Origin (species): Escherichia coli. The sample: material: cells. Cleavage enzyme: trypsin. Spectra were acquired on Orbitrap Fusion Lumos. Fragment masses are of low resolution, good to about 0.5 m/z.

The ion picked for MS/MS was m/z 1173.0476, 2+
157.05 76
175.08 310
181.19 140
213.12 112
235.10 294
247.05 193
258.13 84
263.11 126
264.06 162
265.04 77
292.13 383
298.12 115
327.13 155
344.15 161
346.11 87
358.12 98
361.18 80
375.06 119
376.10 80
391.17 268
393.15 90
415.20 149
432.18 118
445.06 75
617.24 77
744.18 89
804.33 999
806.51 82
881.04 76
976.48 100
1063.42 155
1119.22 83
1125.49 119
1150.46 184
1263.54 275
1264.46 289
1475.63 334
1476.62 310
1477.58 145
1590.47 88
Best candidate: VYQYTTNPDISSGDGIAMAWR (99%)
Elemental formula: C103H153N27O34S
Theoretical neutral mass: 2344.0794 Da
Share of listed intensity explained: 62%
Protein: L-aspartate oxidase (nadB, Q8XA23)
Species: Escherichia coli
Observed mass: 2344.081 Da
Interpreted peaks: y7 804.33 | y14 1475.63 | y1 175.08 | y14 13C 1476.62 | a2 235.10 | b11-H2O 1264.46 | y12 1263.54 | b3 391.17 | y11 1150.46 | y2-NH3 344.15 | y10 1063.42 | y3-NH3 415.20 | b2 263.11 | y3 432.18 | y9 976.48 | y2 361.18 | y5-NH3 617.24 | y1-H2O 157.05